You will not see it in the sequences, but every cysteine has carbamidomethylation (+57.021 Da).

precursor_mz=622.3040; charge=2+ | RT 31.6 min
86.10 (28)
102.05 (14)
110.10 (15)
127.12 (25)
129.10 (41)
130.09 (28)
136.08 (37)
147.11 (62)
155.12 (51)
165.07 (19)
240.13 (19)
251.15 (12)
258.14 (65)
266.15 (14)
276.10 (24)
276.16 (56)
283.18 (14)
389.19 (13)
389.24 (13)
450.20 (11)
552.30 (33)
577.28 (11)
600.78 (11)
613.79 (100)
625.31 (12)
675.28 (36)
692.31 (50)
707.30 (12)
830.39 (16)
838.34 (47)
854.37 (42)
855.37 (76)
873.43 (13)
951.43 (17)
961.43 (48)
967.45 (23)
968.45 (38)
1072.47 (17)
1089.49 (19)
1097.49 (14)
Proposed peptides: {"(+26.02)-KQMYDYIEK": "90%"}
Calculated monoisotopic mass: 1242.5955 Da
Share of listed intensity explained: 81%
Cleavages seen: 8 of 8
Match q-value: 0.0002
Fragment annotation: L/I immonium (86.10), E immonium (102.05), a1 (127.12), y1-H2O (129.10), y1-NH3 (130.09), Y immonium (136.08), y1 (147.11), b1 (155.12), y2-H2O (258.14), b2-NH3 (266.15), y2 (276.16), b2 (283.18), y3 (389.24), y4 (552.30), b4 (577.28), parent-NH3^2 (613.79), b5-NH3 (675.28), b5 (692.31), y6 (830.39), b6-NH3 (838.34), b6 (855.37), b7-NH3 (951.43), y7 (961.43), b7 (968.45), y8-NH3 (1072.47), y8 (1089.49), b8 (1097.49)

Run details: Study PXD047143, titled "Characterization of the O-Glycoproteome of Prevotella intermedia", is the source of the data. Source species: Prevotella intermedia ATCC 25611 = DSM 20706. The sample: strain: ATCC 25611. The protease here was trypsin. The instrument used was Orbitrap Fusion Lumos.